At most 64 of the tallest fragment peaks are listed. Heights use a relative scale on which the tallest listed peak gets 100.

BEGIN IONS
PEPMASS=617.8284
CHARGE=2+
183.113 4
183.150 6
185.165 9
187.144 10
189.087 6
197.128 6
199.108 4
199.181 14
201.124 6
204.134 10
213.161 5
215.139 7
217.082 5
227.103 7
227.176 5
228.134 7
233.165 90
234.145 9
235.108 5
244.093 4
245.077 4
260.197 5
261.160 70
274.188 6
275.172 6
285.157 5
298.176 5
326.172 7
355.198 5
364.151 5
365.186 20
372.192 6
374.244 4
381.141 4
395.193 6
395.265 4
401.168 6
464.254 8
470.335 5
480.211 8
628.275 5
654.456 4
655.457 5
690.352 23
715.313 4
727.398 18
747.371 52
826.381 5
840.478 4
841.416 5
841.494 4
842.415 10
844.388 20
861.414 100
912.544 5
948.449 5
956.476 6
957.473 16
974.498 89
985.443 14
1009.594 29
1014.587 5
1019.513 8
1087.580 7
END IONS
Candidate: FLINGPEVMSK
Certainty: 0.99
Mass error: -0.4 ppm
Intensity explained: 65%
Bonds covered: 8 of 10
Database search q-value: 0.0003
Organism: Saccharomyces cerevisiae
Cleavage: one end was not made by the enzyme
Residues the ladder does not order: P6-E7, S10-K11
Ions assigned:
199.108: internal PE-CO
199.181: internal LI-CO
227.103: internal PE
227.176: internal LI
228.134: internal IN
233.165: a2
234.145: y2
261.160: b2
285.157: internal ING
326.172: internal PEV
365.186: y3
374.244: b3
464.254: y4
690.352: y6
747.371: y7
844.388: y8-NH3
861.414: y8
957.473: y9-NH3
974.498: y9
1087.580: y10

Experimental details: Taxonomy: Saccharomyces cerevisiae. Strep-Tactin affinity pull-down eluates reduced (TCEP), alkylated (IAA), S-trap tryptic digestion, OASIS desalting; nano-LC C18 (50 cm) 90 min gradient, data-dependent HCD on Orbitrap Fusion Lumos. Enzymatic digestion was performed using trypsin. What were the spectra measured on? Orbitrap Fusion Lumos. Fragment peaks have been charge-reduced to 1+ wherever their charge could be determined.